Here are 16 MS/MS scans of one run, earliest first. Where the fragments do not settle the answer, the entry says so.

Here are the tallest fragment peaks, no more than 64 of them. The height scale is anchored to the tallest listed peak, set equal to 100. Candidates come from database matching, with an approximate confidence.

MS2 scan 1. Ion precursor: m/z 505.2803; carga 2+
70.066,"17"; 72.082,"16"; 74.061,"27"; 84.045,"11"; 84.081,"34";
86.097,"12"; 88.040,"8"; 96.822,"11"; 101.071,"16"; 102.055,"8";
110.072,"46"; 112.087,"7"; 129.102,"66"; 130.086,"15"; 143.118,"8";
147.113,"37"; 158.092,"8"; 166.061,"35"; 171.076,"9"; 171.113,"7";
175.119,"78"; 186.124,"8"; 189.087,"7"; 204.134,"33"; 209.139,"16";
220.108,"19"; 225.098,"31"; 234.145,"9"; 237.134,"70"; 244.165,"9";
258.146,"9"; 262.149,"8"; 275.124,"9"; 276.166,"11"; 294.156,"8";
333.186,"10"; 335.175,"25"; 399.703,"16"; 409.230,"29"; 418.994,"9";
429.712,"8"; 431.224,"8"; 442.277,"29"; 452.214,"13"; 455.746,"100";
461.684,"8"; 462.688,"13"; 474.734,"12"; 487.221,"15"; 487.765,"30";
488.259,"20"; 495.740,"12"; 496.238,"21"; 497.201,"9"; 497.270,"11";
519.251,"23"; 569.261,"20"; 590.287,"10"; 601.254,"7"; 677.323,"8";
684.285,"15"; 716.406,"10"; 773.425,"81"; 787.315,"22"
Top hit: VHGQIK(+57.02)DR (0.30); VHGQIKD(+57.02)R (0.15); something unlisted (0.55)
These differ only in where the modification sits.
What each peak is under the best match: V immonium = 72.082, Q-NH3 immonium = 84.045, L/I immonium = 86.097, D immonium = 88.040, Q immonium = 101.071, H immonium = 110.072, R-NH3 immonium = 112.087, y1-NH3 = 158.092, y1 = 175.119, a2 = 209.139, b2 = 237.134, b3 = 294.156, y7++ = 455.746, y5 = 716.406, y6 = 773.425

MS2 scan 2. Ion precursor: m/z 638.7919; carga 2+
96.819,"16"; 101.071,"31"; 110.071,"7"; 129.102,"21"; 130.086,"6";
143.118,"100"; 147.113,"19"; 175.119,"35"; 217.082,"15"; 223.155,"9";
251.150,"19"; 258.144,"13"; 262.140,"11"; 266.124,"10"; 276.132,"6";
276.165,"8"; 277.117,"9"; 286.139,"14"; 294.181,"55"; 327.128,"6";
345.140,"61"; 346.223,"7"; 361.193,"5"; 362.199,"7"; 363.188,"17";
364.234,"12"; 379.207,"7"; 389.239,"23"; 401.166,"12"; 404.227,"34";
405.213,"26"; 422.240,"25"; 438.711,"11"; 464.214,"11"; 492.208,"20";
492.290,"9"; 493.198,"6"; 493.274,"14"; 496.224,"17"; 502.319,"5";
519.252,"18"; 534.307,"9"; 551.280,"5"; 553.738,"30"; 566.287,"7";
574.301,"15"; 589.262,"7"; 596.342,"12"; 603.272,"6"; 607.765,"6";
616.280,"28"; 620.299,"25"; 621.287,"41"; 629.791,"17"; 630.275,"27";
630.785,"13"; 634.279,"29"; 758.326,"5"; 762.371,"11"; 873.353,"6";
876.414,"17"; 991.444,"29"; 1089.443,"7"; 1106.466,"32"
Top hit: (+57.02)-LDDNKDDQTR (0.85); something unlisted (0.15)
Modifications: carbamidomethylation on the N-terminus; Explained intensity: 52%; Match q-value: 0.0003
What each peak is: Q immonium = 101.071, a1 = 143.118, y1 = 175.119, a2 = 258.144, y2 = 276.165, b2 = 286.139, int DQT-H2O = 327.128, int DQT = 345.140, b3 = 401.166, y3 = 404.227, y7++ = 438.711, b8-H2O++ = 492.208, y8++ = 496.224, y4 = 519.252, y9++ = 553.738, precursor-H2O++ = 629.791, precursor-NH3++ = 630.275, y5 = 634.279, b6 = 758.326, y6 = 762.371, b7 = 873.353, y7 = 876.414, y8 = 991.444, y9-NH3 = 1089.443, y9 = 1106.466

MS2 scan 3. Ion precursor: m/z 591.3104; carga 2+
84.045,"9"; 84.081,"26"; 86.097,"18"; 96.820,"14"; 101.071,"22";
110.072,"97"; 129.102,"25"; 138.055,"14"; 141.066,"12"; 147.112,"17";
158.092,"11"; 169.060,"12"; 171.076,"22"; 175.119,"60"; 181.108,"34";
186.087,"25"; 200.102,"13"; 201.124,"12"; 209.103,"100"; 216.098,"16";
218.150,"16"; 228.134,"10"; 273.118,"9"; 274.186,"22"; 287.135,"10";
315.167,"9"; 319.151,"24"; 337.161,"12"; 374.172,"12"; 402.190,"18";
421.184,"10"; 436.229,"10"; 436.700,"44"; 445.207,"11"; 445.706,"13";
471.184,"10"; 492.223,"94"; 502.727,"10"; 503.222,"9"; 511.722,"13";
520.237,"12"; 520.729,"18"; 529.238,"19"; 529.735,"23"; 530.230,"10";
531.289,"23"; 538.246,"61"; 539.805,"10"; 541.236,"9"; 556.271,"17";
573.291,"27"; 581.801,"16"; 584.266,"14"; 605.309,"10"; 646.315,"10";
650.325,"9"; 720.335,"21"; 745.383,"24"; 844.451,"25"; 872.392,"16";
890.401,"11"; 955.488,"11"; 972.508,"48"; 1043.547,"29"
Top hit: HAQVVDQEVR at M+1 (0.99)
Modifications: none; Explained intensity: 47%; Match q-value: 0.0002
What each peak is: E-H2O immonium = 84.045, Q immonium = 101.071, H immonium = 110.072, y1-NH3 = 158.092, y1 = 175.119, a2 = 181.108, int AQ = 200.102, b2 = 209.103, int QV = 228.134, y2 = 274.186, b3-H2O = 319.151, b3 = 337.161, b4 = 436.229, b8-H2O++ = 445.207, b8-NH3++ = 445.706, y4 = 531.289, precursor-H2O++ = 581.801, y5 = 646.315, b6 = 650.325, y6 = 745.383, y7 = 844.451, b8-NH3 = 890.401, y8-NH3 = 955.488, y8 = 972.508, y9 = 1043.547

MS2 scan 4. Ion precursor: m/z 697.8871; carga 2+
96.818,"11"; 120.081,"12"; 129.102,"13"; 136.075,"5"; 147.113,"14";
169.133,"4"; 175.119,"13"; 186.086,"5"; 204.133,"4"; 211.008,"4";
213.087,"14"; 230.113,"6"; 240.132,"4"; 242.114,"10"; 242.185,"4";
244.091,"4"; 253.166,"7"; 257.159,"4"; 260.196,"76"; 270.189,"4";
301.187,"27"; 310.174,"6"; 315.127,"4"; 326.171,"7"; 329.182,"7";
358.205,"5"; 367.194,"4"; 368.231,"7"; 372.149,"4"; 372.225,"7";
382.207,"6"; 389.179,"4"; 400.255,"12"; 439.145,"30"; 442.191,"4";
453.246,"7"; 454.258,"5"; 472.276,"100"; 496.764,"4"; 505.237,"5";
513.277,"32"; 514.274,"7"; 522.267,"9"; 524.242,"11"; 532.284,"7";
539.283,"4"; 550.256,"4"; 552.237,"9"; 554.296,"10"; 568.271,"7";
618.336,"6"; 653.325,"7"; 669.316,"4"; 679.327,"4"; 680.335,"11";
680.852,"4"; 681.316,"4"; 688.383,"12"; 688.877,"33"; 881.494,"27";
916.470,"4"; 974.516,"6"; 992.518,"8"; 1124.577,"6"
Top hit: LRQDGHLTAAVGR at M+1 (0.55); something unlisted (0.45)
What each peak is: y1 = 175.119, b2-NH3 = 253.166, b2 = 270.189, b9++ = 496.764, b4 = 513.277, b10++ = 532.284, precursor-H2O++ = 688.383, precursor-NH3++ = 688.877, y9 = 881.494, b9-H2O = 974.516, b9 = 992.518, y11 = 1124.577

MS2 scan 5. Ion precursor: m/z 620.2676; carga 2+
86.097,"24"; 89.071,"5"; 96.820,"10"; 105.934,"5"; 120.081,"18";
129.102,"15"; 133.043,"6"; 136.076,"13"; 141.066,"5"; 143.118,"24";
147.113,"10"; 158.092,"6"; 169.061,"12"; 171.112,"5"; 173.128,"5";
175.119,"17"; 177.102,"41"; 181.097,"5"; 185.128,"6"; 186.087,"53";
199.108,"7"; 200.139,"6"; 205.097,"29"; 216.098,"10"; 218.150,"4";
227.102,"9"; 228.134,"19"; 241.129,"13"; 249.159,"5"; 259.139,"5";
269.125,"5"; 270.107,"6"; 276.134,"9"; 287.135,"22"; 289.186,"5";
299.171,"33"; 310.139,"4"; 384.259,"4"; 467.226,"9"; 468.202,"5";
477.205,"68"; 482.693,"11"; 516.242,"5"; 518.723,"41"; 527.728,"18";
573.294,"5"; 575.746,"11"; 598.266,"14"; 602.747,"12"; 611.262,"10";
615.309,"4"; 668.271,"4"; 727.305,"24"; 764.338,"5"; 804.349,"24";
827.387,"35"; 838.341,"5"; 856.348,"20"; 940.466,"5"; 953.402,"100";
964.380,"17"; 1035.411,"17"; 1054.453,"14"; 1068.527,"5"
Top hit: ANTPEEMYER (0.99)
Modifications: none; Explained intensity: 53%; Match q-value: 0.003; Cleavage: one end was not made by the enzyme
What each peak is: Y immonium = 136.076, a2 = 158.092, b2-NH3 = 169.061, int TP-CO = 171.112, y1 = 175.119, int TP-H2O = 181.097, b2 = 186.087, int TP = 199.108, int NT = 216.098, int PE = 227.102, a3 = 259.139, b3-H2O = 269.125, b3-NH3 = 270.107, b3 = 287.135, y3 = 467.226, y7-H2O++ = 468.202, y7++ = 477.205, y8-H2O++ = 518.723, y8++ = 527.728, y9-H2O++ = 575.746, y4 = 598.266, precursor-H2O++ = 611.262, y5 = 727.305, y6-H2O = 838.341, y6 = 856.348, y7 = 953.402, y8 = 1054.453

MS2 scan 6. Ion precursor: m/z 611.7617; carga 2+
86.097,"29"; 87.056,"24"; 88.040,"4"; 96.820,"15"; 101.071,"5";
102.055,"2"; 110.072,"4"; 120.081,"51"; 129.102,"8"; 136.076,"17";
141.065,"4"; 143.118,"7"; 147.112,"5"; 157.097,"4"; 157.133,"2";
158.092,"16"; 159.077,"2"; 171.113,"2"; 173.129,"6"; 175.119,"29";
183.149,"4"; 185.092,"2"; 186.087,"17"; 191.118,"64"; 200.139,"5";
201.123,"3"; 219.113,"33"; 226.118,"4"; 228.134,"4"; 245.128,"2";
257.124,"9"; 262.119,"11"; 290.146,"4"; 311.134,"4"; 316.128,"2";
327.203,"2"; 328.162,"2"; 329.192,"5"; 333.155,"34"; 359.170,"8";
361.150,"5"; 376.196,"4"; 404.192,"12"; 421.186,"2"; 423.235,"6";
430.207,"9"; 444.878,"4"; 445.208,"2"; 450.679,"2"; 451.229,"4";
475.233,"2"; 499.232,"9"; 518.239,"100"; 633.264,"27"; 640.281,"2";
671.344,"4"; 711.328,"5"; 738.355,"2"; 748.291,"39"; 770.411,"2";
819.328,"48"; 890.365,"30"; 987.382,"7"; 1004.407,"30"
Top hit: AFNAADDPMDR (0.99)
Modifications: none; Explained intensity: 74%; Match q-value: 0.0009; Cleavage: one end was not made by the enzyme
What each peak is: N immonium = 87.056, D immonium = 88.040, F immonium = 120.081, y1-NH3 = 158.092, y1 = 175.119, int NA = 186.087, a2 = 191.118, b2 = 219.113, int NAA = 257.124, int FN = 262.119, y2 = 290.146, b3-NH3 = 316.128, b3 = 333.155, a4 = 376.196, b4 = 404.192, y3 = 421.186, b5 = 475.233, y4 = 518.239, y5 = 633.264, y6 = 748.291, y7 = 819.328, y8 = 890.365, y9-NH3 = 987.382, y9 = 1004.407

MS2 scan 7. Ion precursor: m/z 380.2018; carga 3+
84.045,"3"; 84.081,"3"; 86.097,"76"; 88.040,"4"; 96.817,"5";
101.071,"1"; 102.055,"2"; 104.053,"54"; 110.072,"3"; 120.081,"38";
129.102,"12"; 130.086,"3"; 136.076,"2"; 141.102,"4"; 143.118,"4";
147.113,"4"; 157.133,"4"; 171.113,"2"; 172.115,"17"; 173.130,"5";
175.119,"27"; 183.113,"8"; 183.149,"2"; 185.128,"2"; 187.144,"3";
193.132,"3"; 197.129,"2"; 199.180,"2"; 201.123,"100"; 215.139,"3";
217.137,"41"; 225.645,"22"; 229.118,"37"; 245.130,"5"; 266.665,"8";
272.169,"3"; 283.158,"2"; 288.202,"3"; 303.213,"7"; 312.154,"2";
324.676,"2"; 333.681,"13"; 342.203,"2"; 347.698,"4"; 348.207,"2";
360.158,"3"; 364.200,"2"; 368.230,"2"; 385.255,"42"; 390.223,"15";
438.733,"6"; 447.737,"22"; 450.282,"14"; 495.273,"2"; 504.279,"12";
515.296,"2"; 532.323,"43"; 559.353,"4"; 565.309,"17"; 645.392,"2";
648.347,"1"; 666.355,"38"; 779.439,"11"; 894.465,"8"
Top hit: VSGDITIM(+15.99)GTK at M+1 (0.90)
Modifications: oxidation on M8; Explained intensity: 37%; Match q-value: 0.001
What each peak is: K-NH3 immonium = 84.081, L/I immonium = 86.097, D immonium = 88.040, M immonium = 104.053, y1-H2O = 129.102, y1-NH3 = 130.086, y1 = 147.113, y5++ = 283.158, y6-H2O++ = 324.676, y6++ = 333.681, y7++ = 390.223, y8-H2O++ = 438.733, y8++ = 447.737, y5 = 565.309, y6-H2O = 648.347, y6 = 666.355, y7 = 779.439, y8 = 894.465

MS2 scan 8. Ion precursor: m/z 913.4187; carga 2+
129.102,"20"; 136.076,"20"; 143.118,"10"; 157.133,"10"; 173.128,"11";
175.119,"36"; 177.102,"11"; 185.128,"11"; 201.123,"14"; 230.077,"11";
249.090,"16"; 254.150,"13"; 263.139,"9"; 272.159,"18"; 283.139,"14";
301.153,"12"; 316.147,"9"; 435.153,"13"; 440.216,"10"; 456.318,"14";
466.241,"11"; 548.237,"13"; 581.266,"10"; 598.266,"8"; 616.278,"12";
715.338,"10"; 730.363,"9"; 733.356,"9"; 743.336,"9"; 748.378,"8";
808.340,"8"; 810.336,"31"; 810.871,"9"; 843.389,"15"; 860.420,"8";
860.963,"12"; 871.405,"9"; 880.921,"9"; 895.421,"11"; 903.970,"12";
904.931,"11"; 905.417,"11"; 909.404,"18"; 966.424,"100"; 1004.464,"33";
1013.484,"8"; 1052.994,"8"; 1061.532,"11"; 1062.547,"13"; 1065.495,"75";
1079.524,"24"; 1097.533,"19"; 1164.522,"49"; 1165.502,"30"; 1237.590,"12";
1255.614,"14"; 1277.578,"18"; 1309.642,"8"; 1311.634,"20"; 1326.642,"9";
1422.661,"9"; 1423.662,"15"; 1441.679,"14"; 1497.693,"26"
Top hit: GDGVGT(+27.99)FVVGVNDDQYR (0.90)
Modifications: formylation on T6; Explained intensity: 38%; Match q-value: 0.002
What each peak is: Y immonium = 136.076, y1 = 175.119, b3 = 230.077, y3 = 466.241, y4 = 581.266, b8-H2O = 743.336, y6 = 810.336, b9 = 860.420, y7 = 909.404, y8 = 966.424, y9 = 1065.495, y11 = 1311.634, y12-H2O = 1422.661, y12-H2O isotope = 1423.662, y13 = 1497.693

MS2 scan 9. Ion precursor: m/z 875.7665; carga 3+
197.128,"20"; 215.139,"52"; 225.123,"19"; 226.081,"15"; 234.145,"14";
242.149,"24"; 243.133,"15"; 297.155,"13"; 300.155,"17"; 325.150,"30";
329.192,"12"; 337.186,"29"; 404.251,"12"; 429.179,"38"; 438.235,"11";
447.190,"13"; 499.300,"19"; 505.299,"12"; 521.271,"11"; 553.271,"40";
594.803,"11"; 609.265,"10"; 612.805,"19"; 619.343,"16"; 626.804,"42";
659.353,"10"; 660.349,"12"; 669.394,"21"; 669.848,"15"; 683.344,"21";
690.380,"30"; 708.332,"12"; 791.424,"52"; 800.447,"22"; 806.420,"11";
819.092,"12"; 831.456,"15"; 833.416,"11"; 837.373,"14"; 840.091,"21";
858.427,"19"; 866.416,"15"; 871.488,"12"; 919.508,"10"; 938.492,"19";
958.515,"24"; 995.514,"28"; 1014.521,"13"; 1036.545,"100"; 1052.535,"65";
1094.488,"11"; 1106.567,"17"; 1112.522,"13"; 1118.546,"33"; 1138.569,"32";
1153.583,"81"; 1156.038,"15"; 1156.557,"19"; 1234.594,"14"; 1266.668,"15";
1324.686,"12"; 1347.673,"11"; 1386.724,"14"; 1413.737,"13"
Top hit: GLAASSQNEYKENLC(+57.02)SAMGIGIGPR at M+2 (0.90)
Modifications: carbamidomethylation on C15; Explained intensity: 14%; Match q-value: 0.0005
What each peak is: b3 = 242.149, y3 = 329.192, y5 = 499.300, y7 = 669.394, y8 = 800.447, y9 = 871.488, y10 = 958.515, y20++ = 1112.522, y11 = 1118.546, y21++ = 1156.038

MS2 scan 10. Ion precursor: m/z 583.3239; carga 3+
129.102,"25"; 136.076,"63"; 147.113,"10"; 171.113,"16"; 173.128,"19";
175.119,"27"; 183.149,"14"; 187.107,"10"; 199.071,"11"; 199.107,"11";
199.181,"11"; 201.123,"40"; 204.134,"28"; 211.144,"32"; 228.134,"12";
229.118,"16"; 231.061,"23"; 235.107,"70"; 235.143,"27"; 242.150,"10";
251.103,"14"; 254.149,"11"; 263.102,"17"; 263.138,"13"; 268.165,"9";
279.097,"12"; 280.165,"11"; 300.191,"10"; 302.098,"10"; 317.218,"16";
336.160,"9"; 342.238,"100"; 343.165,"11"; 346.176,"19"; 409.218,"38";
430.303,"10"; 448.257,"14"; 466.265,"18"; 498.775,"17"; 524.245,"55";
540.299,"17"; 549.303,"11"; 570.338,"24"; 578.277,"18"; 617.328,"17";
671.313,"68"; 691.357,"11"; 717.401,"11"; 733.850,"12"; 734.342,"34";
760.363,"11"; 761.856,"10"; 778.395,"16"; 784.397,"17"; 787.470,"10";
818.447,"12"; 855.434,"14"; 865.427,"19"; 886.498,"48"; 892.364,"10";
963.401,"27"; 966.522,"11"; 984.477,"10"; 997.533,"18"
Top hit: LSYVATVQGN(+0.98)GNLLIGK (0.65); LSYVATVQGNGN(+0.98)LLIGK (0.10); something unlisted (0.25)
What each peak is under the best match: y1-H2O = 129.102, Y immonium = 136.076, y1 = 147.113, a2 = 173.128, y2-NH3 = 187.107, b2 = 201.123, y2 = 204.134, y3-NH3 = 300.191, y3 = 317.218, b3-H2O = 346.176, y4 = 430.303, b6-H2O = 617.328, y9 = 886.498, y10-NH3 = 997.533

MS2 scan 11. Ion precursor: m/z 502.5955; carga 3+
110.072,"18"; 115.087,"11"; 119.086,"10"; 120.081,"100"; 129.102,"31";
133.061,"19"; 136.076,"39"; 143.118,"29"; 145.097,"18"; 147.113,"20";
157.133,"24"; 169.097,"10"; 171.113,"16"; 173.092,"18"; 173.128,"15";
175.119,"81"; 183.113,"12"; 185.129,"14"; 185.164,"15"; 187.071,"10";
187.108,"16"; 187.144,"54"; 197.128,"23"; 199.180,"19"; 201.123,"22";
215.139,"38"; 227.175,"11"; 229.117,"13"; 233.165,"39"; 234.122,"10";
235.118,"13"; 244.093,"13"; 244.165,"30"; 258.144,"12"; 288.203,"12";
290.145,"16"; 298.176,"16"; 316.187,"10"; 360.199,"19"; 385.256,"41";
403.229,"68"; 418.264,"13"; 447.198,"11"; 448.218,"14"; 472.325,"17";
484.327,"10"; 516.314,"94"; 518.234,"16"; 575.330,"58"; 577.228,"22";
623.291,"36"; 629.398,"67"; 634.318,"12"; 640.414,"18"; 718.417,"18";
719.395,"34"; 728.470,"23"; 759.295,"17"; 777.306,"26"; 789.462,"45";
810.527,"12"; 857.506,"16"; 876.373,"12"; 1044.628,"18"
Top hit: TAAAM(+15.99)DAEVLLLDR at M+1 (0.99)
Modifications: oxidation on M5; Explained intensity: 30%; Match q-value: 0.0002
What each peak is: a2 = 145.097, b2 = 173.092, y1 = 175.119, y2 = 290.145, y3 = 403.229, y4 = 516.314, b6 = 577.228, y5 = 629.398, y6 = 728.470, b8-H2O = 759.295, b8 = 777.306, y7 = 857.506, b9 = 876.373

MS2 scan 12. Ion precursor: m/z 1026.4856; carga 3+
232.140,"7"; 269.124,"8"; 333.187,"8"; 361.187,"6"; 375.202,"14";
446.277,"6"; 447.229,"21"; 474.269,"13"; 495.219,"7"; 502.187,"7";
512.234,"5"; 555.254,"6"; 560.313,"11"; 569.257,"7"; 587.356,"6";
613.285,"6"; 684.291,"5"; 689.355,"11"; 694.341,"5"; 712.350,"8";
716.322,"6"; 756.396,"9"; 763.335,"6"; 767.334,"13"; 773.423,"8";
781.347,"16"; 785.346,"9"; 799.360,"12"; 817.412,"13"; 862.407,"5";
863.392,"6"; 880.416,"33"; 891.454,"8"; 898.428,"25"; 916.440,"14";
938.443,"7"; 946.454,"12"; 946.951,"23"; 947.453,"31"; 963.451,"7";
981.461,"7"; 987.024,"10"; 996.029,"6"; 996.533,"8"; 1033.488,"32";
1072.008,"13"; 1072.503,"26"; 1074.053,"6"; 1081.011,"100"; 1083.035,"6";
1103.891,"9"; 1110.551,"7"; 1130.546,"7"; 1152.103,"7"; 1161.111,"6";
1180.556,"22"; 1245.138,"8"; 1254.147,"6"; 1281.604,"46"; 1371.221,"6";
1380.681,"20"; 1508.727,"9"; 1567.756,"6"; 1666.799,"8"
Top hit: WDAETLTVPGNPEGTQVTFSEQEINTGR at M+1 (0.99)
Modifications: none; Explained intensity: 63%; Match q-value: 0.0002
What each peak is: y2 = 232.140, int PGN = 269.124, y3 = 333.187, y4 = 447.229, int PGNPE = 495.219, b4 = 502.187, y5 = 560.313, y6 = 689.355, b6 = 716.322, b7-H2O = 799.360, y7 = 817.412, y16++ = 898.428, b8 = 916.440, y17-NH3++ = 938.443, y8 = 946.454, y17++ = 946.951, y17++ isotope = 947.453, y9 = 1033.488, y20-H2O++ = 1072.008, y20-NH3++ = 1072.503, y20++ = 1081.011, y21++ = 1130.546, y10 = 1180.556, b12 = 1281.604, y12 = 1380.681, y13 = 1508.727, y15 = 1666.799

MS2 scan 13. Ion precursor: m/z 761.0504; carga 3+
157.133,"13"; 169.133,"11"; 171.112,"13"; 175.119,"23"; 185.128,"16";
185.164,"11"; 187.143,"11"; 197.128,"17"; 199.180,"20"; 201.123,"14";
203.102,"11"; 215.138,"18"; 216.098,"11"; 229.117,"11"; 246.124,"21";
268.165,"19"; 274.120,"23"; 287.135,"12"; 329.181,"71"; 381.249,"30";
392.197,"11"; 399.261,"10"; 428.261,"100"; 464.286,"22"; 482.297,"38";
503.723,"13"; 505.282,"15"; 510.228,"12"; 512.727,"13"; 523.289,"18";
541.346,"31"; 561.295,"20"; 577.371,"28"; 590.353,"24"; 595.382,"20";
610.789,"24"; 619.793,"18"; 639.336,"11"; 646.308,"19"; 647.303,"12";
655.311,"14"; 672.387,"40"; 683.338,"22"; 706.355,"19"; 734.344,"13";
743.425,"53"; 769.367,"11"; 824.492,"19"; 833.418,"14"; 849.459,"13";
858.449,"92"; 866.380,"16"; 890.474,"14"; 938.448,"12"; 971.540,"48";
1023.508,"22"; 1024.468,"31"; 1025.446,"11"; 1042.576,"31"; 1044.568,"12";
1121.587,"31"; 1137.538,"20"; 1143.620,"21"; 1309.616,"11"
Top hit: (+42.01)-SVHEPM(+15.99)QTGITAIDAMIPVGR (0.70); something unlisted (0.30)
What each peak is: y1 = 175.119, a2 = 201.123, b2 = 229.117, int QTG = 287.135, int ITAI = 399.261, y4 = 428.261, y5 = 541.346, y6 = 672.387, y7 = 743.425, y8 = 858.449, y9 = 971.540, b9 = 1025.446, y10 = 1042.576, y11 = 1143.620

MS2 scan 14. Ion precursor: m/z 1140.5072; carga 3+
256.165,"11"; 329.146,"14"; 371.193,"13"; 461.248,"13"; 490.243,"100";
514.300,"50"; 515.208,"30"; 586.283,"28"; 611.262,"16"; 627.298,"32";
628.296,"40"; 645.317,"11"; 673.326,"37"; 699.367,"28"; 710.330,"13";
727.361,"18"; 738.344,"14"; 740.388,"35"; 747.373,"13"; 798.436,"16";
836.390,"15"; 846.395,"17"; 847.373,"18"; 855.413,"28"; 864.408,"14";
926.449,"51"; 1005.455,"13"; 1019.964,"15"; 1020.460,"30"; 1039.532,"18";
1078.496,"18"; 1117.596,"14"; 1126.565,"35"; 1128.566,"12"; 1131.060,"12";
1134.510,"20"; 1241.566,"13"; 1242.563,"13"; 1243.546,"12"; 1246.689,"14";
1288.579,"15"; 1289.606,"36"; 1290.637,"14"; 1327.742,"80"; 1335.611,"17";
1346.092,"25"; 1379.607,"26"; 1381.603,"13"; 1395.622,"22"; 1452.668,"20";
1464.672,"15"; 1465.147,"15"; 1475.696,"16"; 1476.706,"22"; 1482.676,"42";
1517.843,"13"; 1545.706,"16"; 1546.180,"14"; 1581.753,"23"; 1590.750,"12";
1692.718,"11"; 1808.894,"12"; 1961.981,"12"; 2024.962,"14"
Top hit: DNVDALVDYMKDPTSYDGEYSIADLHPSMR at M+2 (0.90)
Modifications: none; Explained intensity: 47%; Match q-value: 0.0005
What each peak is: b3 = 329.146, y4 = 490.243, b5 = 515.208, b6-NH3 = 611.262, y5 = 627.298, b6 = 628.296, y11++ = 645.317, a7 = 699.367, b7-NH3 = 710.330, b7 = 727.361, y13++ = 738.344, y6 = 740.388, y7 = 855.413, y8 = 926.449, b9 = 1005.455, y18++ = 1019.964, y18++ isotope = 1020.460, y9 = 1039.532, y10 = 1126.565, y22++ = 1288.579, y23++ = 1346.092, b12 = 1379.607, y24++ = 1395.622, y13 = 1475.696, y13 isotope = 1476.706

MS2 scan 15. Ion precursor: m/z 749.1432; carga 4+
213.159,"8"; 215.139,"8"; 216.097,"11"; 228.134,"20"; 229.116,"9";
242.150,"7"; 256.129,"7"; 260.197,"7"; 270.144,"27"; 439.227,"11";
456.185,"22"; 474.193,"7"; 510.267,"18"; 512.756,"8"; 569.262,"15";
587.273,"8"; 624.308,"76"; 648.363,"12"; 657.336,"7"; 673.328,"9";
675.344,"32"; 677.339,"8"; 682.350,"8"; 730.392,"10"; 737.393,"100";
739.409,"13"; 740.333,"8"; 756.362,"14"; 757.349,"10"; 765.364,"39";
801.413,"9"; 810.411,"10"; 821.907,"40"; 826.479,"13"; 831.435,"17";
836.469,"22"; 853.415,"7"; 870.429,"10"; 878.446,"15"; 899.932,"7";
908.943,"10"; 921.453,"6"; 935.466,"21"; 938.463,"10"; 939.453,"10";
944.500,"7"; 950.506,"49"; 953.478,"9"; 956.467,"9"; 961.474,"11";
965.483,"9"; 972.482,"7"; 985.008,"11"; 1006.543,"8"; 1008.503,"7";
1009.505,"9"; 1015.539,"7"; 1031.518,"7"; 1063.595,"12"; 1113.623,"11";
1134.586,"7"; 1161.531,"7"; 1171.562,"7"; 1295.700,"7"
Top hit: SSLPASLSLTRPC(+57.02)SETELLNVINATYR at M+1 (0.90)
Modifications: carbamidomethylation on C13; Explained intensity: 41%; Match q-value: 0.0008
What each peak is: int PAS = 256.129, b3-H2O = 270.144, y3 = 439.227, y4 = 510.267, y5 = 624.308, b13-NH3++ = 677.339, y6 = 737.393, y7 = 836.469, b17-H2O++ = 899.932, b17++ = 908.943, y8 = 950.506, b18-H2O++ = 956.467, b18++ = 965.483, y17-H2O++ = 1009.505, y9 = 1063.595, b11 = 1113.623

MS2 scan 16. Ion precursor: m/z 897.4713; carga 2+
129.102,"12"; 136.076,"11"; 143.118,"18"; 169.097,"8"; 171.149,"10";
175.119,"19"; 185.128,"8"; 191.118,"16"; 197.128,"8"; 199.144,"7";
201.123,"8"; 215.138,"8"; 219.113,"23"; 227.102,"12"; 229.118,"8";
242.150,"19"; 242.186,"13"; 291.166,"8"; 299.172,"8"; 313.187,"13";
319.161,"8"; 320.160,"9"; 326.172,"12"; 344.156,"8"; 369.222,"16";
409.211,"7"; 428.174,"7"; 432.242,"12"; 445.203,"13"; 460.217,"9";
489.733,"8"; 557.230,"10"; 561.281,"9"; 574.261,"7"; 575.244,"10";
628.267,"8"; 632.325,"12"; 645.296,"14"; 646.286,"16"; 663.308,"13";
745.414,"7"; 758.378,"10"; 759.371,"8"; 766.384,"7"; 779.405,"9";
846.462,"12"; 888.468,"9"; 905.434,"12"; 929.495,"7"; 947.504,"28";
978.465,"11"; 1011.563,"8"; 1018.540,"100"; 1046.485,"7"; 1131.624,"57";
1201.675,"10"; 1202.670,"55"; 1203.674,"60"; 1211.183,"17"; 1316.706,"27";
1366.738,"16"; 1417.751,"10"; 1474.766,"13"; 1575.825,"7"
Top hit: FATGTNAIATTLAELS(+27.99)GK (0.85); something unlisted (0.15)
Modifications: formylation on S16; Explained intensity: 67%; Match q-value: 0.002
What each peak is: y1-H2O = 129.102, int AI = 185.128, a2 = 191.118, int TL-H2O = 197.128, int LS(+27.99)-CO = 201.123, int TL = 215.138, b2 = 219.113, int LS(+27.99) = 229.118, int NAI = 299.172, y3 = 319.161, b3 = 320.160, int GTNA = 344.156, y4 = 432.242, b5-H2O = 460.217, b6-H2O = 574.261, b6-NH3 = 575.244, y6 = 632.325, b7-H2O = 645.296, b7-NH3 = 646.286, b7 = 663.308, y7 = 745.414, b8-H2O = 758.378, b8-NH3 = 759.371, y16-H2O++ = 779.405, y8 = 846.462, precursor-H2O++ = 888.468, y9-H2O = 929.495, y9 = 947.504, y10 = 1018.540, y11 = 1131.624, y12 = 1202.670, y12 isotope = 1203.674, y13 = 1316.706, y14 = 1417.751, y15 = 1474.766, y16 = 1575.825

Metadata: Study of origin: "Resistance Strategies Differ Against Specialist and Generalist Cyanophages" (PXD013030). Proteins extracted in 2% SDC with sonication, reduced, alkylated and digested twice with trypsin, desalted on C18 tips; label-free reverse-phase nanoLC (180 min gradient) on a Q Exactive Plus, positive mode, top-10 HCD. Sample details: organism: Synechococcus; treatment: cyanophage infection. Digestion protease: trypsin. Which fragmentation method? HCD.